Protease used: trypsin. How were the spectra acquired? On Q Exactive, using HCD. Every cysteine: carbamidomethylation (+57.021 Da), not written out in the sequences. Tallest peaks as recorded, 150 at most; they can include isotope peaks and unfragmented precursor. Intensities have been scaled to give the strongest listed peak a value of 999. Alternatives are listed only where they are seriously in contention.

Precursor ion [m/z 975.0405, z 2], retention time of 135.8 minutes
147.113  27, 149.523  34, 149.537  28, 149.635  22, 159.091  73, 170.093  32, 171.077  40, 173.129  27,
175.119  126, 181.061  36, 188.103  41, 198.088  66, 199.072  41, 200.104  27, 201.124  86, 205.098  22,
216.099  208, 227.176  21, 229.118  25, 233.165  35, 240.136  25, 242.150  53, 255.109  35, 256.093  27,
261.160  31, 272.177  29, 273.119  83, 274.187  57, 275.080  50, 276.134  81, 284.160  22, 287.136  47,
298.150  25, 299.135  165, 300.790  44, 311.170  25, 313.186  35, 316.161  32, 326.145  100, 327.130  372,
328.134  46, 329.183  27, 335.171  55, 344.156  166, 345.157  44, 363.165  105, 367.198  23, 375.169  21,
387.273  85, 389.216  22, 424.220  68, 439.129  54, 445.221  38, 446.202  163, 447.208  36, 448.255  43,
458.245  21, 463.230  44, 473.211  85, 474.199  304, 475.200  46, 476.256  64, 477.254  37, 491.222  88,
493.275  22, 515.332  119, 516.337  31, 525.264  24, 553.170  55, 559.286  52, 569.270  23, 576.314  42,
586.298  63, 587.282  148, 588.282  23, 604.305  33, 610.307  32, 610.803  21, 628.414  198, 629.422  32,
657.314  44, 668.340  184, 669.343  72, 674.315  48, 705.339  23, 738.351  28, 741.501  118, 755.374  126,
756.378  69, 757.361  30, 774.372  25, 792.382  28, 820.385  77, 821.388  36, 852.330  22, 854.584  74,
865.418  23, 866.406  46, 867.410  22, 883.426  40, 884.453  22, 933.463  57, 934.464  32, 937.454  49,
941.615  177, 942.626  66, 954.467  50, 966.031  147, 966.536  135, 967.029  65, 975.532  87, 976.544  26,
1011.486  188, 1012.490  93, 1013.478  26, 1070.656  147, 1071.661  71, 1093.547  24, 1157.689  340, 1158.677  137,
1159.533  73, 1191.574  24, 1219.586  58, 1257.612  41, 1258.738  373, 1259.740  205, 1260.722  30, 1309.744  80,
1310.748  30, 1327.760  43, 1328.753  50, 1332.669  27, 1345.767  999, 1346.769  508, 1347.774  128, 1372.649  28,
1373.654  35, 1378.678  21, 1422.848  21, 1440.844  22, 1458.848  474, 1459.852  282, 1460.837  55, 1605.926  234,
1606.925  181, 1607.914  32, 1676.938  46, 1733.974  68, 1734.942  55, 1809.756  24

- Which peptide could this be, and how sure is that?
  QSGAFLSTSESLILQLVR
Confidence: 0.99

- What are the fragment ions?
  1345.767 is y12, 1346.769 is y12+i, 1458.848 is y13, 1258.738 is y11, 327.130 is b4-17, 1157.689 is y10, 474.199 is b5-17, 1459.852 is y13+i, 1605.926 is y14, 216.099 is b2, 1259.740 is y11+i, 628.414 is y5, 1606.925 is y14+i, 941.615 is y8, 344.156 is b4, 587.282 is b6-17, 966.031 is parent-18^2, 1070.656 is y9, 966.536 is parent-18^2+i, 1347.774 is y12+2i, 175.119 is y1, 515.332 is y4, 741.501 is y6, 363.165 is int SGAF, 326.145 is b4-18, 491.222 is b5, 201.124 is int LS, 473.211 is b5-18, 387.273 is y3, 273.119 is b3, 276.134 is int GAF, 854.584 is y7, 1071.661 is y9+i, 1733.974 is y16, 942.626 is y8+i, 198.088 is b2-18, 586.298 is b6-18, 274.187 is y2, 242.150 is int LQ, 1328.753 is y12-17, 674.315 is b7-17, 475.200 is b5-17+i, 1676.938 is y15, 328.134 is b4-17+i, 463.230 is a5, 345.157 is b4+i, 1327.760 is y12-18, 576.314 is a6, 188.103 is a2, 199.072 is b2-17, 255.109 is b3-18, 233.165 is int FL-28, 604.305 is b6, 316.161 is a4, 629.422 is y5+i, 261.160 is int FL, 516.337 is y4+i, 792.382 is b8, 256.093 is b3-17, 173.129 is int LS-28, 774.372 is b8-18, 588.282 is b6-17+i, 389.216 is int GAFL, 1440.844 is y13-18, 227.176 is int LI

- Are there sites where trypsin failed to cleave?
  No.